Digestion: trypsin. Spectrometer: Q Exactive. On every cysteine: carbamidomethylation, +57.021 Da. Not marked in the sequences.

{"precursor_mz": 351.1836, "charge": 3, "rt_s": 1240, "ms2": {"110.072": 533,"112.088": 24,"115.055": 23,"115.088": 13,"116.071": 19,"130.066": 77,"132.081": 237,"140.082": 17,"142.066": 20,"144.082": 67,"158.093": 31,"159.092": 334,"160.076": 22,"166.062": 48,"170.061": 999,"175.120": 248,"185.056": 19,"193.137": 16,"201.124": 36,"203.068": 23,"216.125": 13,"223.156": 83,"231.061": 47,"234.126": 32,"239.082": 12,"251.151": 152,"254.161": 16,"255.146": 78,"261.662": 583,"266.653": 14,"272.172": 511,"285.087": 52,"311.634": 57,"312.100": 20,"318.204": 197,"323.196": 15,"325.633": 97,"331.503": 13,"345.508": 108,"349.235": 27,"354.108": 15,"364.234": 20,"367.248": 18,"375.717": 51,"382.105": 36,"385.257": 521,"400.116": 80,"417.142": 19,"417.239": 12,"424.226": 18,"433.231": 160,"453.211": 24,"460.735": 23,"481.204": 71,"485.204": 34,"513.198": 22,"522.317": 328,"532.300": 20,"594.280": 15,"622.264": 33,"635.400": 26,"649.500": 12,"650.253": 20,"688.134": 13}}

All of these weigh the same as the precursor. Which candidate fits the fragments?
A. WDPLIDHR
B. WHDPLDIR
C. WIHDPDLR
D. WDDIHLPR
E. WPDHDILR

WDDIHLPR, candidate D. In terms of matched b and y ions, the counts are 3 for A, 2 for B, 2 for C, 10 for D and 2 for E.

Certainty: near certain
Peak annotations:
imm(H)	110.072
imm(R-NH3)	112.088
y1-NH3+	158.093
imm(W)	159.092
y1+	175.120
internal DD-CO	203.068
internal IH-CO	223.156
internal DD	231.061
internal IH	251.151
y2-H2O+	254.161
y2-NH3+	255.146
y4++	261.662
y2+	272.172
y5++	318.204
precursor-NH3+++	345.508
internal IHL	364.234
y3-H2O+	367.248
y6++	375.717
y3+	385.257
b3+	417.142
y7-H2O++	424.226
y7++	433.231
internal DDIH	481.204
y4+	522.317
y5+	635.400